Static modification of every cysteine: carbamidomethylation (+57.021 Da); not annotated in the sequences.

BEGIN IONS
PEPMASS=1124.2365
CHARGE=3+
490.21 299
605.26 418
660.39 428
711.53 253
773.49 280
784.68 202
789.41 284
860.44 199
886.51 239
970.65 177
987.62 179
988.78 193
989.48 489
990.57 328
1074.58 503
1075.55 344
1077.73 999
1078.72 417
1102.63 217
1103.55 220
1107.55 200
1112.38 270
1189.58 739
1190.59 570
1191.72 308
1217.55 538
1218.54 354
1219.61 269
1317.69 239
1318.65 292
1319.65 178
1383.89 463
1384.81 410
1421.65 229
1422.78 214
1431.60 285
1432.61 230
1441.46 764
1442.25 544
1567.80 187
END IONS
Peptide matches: {"RAFDDAIAELDTLNEESYKDSTLIMQLLR": "almost certain, 99%"}
PTMs: none
Matched intensity: 76%
Bond coverage: 18 of 28
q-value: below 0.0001
Residues the ladder does not order: R1-D4, A6-I7, N14-E16, S17-Y18, Q26-R29
Ion assignments:
490.21: b4
605.26: b5
660.39: y5
773.49: y6
784.68: y13 2+
789.41: b7
860.44: b8
886.51: y7
970.65: y16 2+
987.62: y8
989.48: b9
990.57: b9 iso1
1074.58: y9
1075.55: y9 iso1
1077.73: y18 2+
1102.63: b10
1189.58: y10
1190.59: y10 iso1
1217.55: b11
1218.54: b11 iso1
1317.69: y11
1318.65: b12
1319.65: b12 iso1
1383.89: y24 2+
1421.65: b25 2+
1431.60: b13
1432.61: b13 iso1
1441.46: y25 2+
1567.80: y13

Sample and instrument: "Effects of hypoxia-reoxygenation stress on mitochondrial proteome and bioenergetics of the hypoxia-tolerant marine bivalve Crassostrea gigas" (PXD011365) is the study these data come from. The material is from Magallana gigas. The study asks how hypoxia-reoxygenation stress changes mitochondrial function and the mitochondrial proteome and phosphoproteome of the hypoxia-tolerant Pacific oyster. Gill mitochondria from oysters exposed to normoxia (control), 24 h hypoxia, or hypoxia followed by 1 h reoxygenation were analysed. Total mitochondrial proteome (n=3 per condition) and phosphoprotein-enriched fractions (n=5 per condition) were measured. The digesting enzyme was trypsin. Fragments were measured at unit resolution, so match them within 0.5 m/z.